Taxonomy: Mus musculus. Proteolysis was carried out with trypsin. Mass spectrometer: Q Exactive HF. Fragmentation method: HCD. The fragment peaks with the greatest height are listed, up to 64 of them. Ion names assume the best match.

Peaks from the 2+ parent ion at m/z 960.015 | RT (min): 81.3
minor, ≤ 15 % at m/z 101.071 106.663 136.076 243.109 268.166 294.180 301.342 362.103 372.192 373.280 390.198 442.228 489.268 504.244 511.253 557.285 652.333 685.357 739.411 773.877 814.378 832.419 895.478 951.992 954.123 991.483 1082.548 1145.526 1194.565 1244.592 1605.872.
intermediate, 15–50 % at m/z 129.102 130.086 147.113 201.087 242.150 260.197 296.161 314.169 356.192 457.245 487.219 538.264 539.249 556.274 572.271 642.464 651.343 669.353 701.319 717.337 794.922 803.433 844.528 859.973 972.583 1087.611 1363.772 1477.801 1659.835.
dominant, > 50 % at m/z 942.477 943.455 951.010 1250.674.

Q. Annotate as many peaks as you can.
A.
ion	m/z
y_1 +K	147.113
y_2 +I	260.197
y_3 +L	373.280
y_5 +RL	642.464
y_7 +SD	844.528
y_8 +Q	972.583
y_9 +D	1087.611
y_10 +Y	1250.674
y_11 +I	1363.772
y_12 +N	1477.801
y_12^2	739.411
y_13 +Q	1605.872
y_13^2	803.433
y_14^2 +L	859.973
b_2 +EA	201.087
b_3 +L	314.169
b_4 +Q	442.228
b_5 +N	556.274
b_6 +I	669.353
b_7 +Y	832.419
b_12^2	717.337
b_13^2 +L	773.877
b_14 +L	1659.835
y_1-H2O	129.102
y_1-NH3	130.086
y_13-NH3^2	794.922
b_3-H2O	296.161
b_5-H2O	538.264
b_5-NH3	539.249
b_6-H2O	651.343
b_6-NH3	652.333
parent-H2O^2	951.010
int(LQ)	242.150
int(QN)	243.109
int(LQN)	356.192
imm(Q)	101.071
imm(Y)	136.076

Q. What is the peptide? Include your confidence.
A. EALQNIYDQSDRLLIK (confidence 99%)